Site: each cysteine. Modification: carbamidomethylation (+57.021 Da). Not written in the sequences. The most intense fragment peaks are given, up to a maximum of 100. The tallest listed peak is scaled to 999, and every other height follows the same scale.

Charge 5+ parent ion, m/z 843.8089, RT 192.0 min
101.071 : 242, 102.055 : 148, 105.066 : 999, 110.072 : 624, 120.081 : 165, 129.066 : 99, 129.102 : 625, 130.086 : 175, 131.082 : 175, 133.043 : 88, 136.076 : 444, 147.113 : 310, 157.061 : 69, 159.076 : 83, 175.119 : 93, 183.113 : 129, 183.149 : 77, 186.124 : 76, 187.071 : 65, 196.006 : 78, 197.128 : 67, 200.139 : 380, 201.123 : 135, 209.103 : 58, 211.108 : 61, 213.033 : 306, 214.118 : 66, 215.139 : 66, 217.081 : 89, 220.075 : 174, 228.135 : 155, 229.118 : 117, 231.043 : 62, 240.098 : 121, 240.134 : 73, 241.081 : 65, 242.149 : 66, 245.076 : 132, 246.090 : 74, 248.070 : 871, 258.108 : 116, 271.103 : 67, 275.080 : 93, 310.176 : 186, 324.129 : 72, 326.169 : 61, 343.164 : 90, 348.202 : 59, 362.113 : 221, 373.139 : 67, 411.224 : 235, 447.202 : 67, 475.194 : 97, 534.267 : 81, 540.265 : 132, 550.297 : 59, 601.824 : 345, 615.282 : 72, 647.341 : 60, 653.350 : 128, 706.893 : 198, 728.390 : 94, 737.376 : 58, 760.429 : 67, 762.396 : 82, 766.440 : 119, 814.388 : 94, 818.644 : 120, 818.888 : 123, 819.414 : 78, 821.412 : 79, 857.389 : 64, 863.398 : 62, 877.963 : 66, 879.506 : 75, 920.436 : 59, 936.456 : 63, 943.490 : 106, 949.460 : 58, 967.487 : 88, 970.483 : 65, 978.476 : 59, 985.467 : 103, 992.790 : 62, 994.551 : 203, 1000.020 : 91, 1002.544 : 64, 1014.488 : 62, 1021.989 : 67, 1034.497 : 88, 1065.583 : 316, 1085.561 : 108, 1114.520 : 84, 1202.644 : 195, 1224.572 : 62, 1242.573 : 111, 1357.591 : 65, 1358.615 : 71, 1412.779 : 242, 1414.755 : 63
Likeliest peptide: SCNLDEQQELVERDDEKQLMNVEPIHADILLETYK
ID confidence: firm
Other contenders: none
Mods: only the fixed ones; Formula: C179H288N48O65S2; Calculated mass: 4214.0148 Da; Backbone bonds with an ion: 15 of 34; Source protein: Receptor-type tyrosine-protein phosphatase C (PTPRC, P08575); Position in protein: 609-643
Fragment ions: [(101.071, "immonium Q"), (102.055, "immonium E"), (110.072, "immonium H"), (129.102, "y1-18"), (130.086, "y1-17"), (133.043, "immonium C(cam)"), (136.076, "immonium Y"), (147.113, "y1"), (220.075, "a2"), (248.070, "b2"), (310.176, "y2"), (324.129, "internal HAD"), (326.169, "internal VEP"), (343.164, "internal NLD"), (348.202, "internal PIH"), (362.113, "b3"), (411.224, "y3"), (447.202, "a4"), (475.194, "b4"), (534.267, "internal PIHAD"), (540.265, "y4"), (601.824, "y10^2+"), (653.350, "y5"), (706.893, "y12^2+"), (766.440, "y6"), (877.963, "y15^2+"), (943.490, "y16^2+"), (994.551, "y8"), (1065.583, "y9"), (1202.644, "y10"), (1412.779, "y12")]

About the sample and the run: The analysed material came from Homo sapiens. Conditions of this sample: material: peripheral blood mononuclear cells; treatment: untreated control; extract: cytoplasmic proteins; method: LC-MS/MS, Q Exactive. The proteins had been digested by trypsin. Peptide fragmentation: HCD.